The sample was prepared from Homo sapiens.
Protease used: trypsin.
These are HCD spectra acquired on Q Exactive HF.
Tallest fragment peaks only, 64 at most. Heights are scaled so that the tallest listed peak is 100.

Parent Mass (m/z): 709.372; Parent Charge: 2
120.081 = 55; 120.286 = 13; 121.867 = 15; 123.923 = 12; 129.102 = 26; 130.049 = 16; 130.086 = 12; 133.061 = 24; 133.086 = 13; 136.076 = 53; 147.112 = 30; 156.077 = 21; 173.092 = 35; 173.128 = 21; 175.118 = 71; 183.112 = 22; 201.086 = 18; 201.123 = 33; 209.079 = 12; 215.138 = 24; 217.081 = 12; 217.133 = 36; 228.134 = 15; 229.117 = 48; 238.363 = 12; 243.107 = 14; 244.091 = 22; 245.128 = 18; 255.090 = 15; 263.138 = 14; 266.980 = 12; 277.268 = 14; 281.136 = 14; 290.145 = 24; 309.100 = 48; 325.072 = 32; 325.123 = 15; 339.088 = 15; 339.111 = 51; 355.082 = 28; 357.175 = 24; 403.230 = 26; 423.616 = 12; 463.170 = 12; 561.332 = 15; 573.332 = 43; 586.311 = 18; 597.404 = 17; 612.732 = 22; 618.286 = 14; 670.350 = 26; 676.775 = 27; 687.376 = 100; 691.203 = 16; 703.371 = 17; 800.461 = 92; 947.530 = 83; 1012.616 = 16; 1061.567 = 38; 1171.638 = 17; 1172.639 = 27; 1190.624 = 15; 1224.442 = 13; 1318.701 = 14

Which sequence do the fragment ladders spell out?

The neutral mass is 1416.729 Da for the 2+ precursor at m/z 709.372.

Series: y; read from: C-terminus; start: water plus a proton (19.018):
y1 175.118: +156.100 = R
y2 290.145: +115.027 = D
y3 403.230: +113.085 = L/I
y5 573.332: +170.102 = a gap consistent with A + V, or G + L/I
y6 687.376: +114.044 = N
y7 800.461: +113.085 = L/I
y8 947.530: +147.069 = F
y9 1061.567: +114.037 = N
The gap from the last y ion to the whole peptide (MH+) is 356.17, which corresponds to an unresolved gap

b ladder, read from the N-terminal end, beginning with a proton (1.007):
b2 229.117: +228.110 = a gap consistent with D + L/I, or E + V, or M + P
b3 357.175: +128.058 = Q
b5 618.286: +261.111 = a gap consistent with F + N

These singly charged ions give only part of the sequence: (228.110 Da)QNFLN(170.102 Da)LDR. L stands for leucine or isoleucine, which have the same mass.

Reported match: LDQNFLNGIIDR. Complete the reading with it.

- LD: calculated 228.111, observed 228.110
- GI: calculated 170.106, observed 170.102
Its calculated mass is 1416.736 Da, and the precursor gives 1416.729.

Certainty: 0.99
Fragment matches: 120.081 imm. F, 175.118 y1, 201.123 a2, 228.134 int(LN), 229.117 b2, 243.107 int(QN), 244.091 int(DQ), 290.145 y2, 357.175 b3, 403.230 y3, 573.332 y5, 586.311 y10-H2O^2, 618.286 b5, 670.350 y6-NH3, 687.376 y6, 800.461 y7, 947.530 y8, 1061.567 y9